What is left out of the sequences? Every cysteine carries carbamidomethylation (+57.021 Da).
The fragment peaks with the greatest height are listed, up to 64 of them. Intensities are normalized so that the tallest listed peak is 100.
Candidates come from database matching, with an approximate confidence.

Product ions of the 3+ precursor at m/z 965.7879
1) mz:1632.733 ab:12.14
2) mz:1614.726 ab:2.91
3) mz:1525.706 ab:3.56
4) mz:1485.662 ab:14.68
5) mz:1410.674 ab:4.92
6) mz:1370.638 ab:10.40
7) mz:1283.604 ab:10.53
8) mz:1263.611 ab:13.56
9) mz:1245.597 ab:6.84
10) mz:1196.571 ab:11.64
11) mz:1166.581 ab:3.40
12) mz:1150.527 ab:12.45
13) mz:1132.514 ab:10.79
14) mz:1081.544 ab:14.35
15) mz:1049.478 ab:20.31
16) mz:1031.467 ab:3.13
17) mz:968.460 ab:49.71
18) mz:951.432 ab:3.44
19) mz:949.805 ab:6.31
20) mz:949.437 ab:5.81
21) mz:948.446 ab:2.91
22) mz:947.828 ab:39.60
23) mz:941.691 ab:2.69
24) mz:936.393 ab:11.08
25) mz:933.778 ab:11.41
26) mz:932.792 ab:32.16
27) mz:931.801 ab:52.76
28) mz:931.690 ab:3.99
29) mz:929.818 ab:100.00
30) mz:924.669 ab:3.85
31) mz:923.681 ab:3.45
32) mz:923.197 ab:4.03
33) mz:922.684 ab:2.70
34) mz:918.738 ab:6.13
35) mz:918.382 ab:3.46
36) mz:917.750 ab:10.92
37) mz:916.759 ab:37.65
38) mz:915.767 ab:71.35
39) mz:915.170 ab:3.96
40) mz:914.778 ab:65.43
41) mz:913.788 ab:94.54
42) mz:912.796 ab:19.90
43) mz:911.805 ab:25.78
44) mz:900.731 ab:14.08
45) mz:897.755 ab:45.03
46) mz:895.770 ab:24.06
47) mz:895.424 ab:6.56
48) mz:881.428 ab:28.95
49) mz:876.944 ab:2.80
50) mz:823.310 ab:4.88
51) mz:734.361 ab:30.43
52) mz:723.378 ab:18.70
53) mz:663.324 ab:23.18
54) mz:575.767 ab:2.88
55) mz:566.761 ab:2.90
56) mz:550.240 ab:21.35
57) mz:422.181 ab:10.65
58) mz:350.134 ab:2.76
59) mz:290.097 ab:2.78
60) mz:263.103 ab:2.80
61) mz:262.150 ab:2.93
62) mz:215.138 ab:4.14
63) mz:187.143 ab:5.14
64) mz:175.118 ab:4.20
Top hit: YKDEDGDLITIFDSSDLSFAIQCSR
Chance of being right: 99%
Calculated mass: 2894.3280 Da
Cleavages seen: 18 of 24
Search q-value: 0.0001
Taxon: Homo sapiens
Order taken from the database: Y1-D7
Annotated peaks:
175.118 → y1
262.150 → y2
290.097 → int. DSS
350.134 → int. FDS
422.181 → y3
550.240 → y4
566.761 → b10-H2O 2+
575.767 → b10 2+
663.324 → y5
734.361 → y6
823.310 → b7
881.428 → y7
918.382 → b8-H2O
936.393 → b8
951.432 → y8-NH3
968.460 → y8
1031.467 → b9-H2O
1049.478 → b9
1081.544 → y9
1132.514 → b10-H2O
1150.527 → b10
1196.571 → y10
1245.597 → b11-H2O
1263.611 → b11
1283.604 → y11
1370.638 → y12
1410.674 → b12
1485.662 → y13
1525.706 → b13
1614.726 → y14-H2O
1632.733 → y14

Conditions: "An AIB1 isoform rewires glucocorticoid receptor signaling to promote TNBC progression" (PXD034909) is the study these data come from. The sample material stems from Homo sapiens. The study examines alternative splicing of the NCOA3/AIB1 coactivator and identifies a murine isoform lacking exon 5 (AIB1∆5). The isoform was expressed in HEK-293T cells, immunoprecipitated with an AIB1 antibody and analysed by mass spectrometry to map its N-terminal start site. Sample details: strain: HEK-293T; material: cells; genotype: transient overexpression of murine AIB1 exon 5 skipped isoform (AIB1∆5); time: 24 h after transfection; treatment: pull-down with anti-AIB1 antibody; extract: AIB1 immunoprecipitate. Cleavage enzyme: trypsin. The fragmentation method was HCD, and the measurements were made on Orbitrap Fusion Lumos.